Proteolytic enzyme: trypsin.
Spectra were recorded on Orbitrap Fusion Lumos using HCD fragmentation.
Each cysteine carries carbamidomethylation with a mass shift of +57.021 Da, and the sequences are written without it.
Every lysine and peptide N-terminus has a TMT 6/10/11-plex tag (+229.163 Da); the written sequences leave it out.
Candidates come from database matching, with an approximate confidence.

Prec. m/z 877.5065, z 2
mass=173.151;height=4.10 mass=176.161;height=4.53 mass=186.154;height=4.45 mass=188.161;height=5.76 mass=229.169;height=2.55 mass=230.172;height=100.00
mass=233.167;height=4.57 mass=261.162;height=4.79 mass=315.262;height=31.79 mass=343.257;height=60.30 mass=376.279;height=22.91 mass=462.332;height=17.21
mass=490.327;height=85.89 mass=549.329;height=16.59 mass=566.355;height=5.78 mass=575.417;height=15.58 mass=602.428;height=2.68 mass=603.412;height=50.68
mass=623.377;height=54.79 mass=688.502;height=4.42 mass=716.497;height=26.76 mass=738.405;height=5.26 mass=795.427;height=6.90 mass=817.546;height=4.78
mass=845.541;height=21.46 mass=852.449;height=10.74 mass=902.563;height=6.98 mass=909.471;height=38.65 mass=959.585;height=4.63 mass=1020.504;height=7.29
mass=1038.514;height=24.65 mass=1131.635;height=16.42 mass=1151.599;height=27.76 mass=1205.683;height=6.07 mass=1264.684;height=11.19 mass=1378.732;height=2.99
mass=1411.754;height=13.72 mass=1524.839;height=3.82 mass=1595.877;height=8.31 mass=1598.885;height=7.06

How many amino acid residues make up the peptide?
Peptide length = 12 residues.

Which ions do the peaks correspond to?
y1 (376.279), y2 (566.355), y3 (623.377), y4 (738.405), y5 (795.427), y6 (852.449), y7 (909.471), y8 (1038.514), y9 (1151.599), y10 (1264.684), y11 (1411.754), b1 (343.257), b2 (490.327), b3 (603.412), b4 (716.497), b5 (845.541), b6 (902.563), b7 (959.585), b9 (1131.635), b11 (1378.732), y2-NH3 (549.329), y8-H2O (1020.504), a1 (315.262), a2 (462.332), a3 (575.417), a4 (688.502), a5 (817.546), int FI-CO (233.167), int FI (261.162), cleaved tag (230.172)

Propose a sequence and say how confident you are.
LFILEGGGDGW(kyn)K (prob. 0.90)

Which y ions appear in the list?
y1, y2, y3, y4, y5, y6, y7, y8, y9, y10 and y11.